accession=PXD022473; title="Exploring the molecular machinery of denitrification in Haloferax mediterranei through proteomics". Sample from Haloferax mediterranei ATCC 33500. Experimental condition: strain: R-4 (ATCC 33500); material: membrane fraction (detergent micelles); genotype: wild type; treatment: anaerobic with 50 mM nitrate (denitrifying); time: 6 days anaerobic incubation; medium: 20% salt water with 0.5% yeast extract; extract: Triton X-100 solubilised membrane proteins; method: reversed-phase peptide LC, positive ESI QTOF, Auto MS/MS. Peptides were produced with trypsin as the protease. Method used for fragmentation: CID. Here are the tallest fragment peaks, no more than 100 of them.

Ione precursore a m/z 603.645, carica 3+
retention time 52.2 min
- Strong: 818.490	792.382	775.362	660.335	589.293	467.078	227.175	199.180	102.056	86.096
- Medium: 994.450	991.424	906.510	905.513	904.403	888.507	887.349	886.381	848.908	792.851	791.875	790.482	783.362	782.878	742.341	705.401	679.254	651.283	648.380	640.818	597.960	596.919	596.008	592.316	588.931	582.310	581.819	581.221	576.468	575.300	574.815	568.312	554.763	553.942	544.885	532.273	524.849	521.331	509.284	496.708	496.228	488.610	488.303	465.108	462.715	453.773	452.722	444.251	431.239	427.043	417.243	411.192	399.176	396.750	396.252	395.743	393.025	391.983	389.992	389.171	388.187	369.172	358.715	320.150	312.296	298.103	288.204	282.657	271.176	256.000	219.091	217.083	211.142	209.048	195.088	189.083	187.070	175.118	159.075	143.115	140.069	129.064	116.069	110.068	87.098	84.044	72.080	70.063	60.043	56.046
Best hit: LLVGHGAGISEN(+0.98)AGDELR
Estimated confidence: 99%
Modified residues: deamidation on N12
Molecular formula: C76H125N23O28
Calculated mass: 1807.9064 Da
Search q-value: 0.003
Measured neutral mass: 1807.913 Da
Stretches of unproven order: G4-A7
Annotation:
- y1, 175.12
- y2, 288.20
- y3, 417.24
- y4, 532.27
- y5, 589.29
- y6, 660.34
- y7, 775.36
- y7++, 388.19
- y8, 904.40
- y9, 991.42
- y9++, 496.23
- y15++, 742.34
- y16++, 791.88
- b2, 227.18
- b7, 648.38
- b8, 705.40
- b9, 818.49
- b10, 905.51
- b12++, 575.30
- y2-NH3, 271.18
- y8-H2O, 886.38
- y16-H2O++, 782.88
- y16-NH3++, 783.36
- b10-H2O++, 444.25
- a2, 199.18
- precursor-NH3+++, 597.96
- internal N(+0.98)A-CO, 159.08
- internal N(+0.98)A, 187.07
- internal GH, 195.09
- internal SE, 217.08
- immonium V, 72.08
- immonium E-H2O, 84.04
- immonium L/I, 86.10
- immonium E, 102.06
- immonium H, 110.07
- y16++ 13C, 792.38